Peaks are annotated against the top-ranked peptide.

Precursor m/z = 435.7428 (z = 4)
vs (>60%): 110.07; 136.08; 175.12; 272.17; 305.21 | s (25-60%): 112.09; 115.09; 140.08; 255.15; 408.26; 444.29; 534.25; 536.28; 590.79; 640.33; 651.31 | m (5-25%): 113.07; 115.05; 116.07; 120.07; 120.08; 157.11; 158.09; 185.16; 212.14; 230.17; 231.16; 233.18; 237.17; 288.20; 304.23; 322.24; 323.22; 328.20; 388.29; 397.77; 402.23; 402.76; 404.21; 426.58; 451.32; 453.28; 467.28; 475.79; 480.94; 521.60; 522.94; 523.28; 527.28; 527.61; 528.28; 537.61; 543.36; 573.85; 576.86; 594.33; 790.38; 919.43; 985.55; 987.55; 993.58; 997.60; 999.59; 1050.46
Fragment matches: 175.12 is y1 +R; 272.17 is y2 +P; 536.28 is y4 +TY; 651.31 is y5 +D; 404.21 is y6²⁺ +R; 534.25 is y8²⁺ +ME; 590.79 is y9²⁺ +I; 640.33 is y10²⁺ +V; 231.16 is b1²⁺ +[TMTpro]-R; 402.76 is b4²⁺ +VIM; 467.28 is b5²⁺ +E; 402.23 is b7³⁺ +RD; 157.11 is y1-H2O; 158.09 is y1-NH3; 255.15 is y2-NH3; 790.38 is y6-NH3; 919.43 is y7-NH3; 1050.46 is y8-NH3; 543.36 is b2-NH3; 594.33 is b7-NH3²⁺; 112.09 is immonium R-NH3; 136.08 is immonium Y; 305.21 is cleaved tag
Proposed sequence: [TMTpro]-RVIMERDTYPR
Reliability: 99%
PTMs: a TMTpro tag on the N-terminus; Chemical formula: C69[13C]7H127N21[15N]2O21S; Precursor mass error: -3.0 ppm; Bonds covered: 9 of 10; Organism: Homo sapiens; Stretches of unproven order: T8-Y9

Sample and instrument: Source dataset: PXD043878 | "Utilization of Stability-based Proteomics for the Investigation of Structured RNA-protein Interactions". The specimen is from Homo sapiens. Recorded for this sample: strain: LNCaP; material: nuclear lysate. The peptides come from proteins digested with trypsin. How were the spectra acquired? On Orbitrap Exploris 480, using HCD.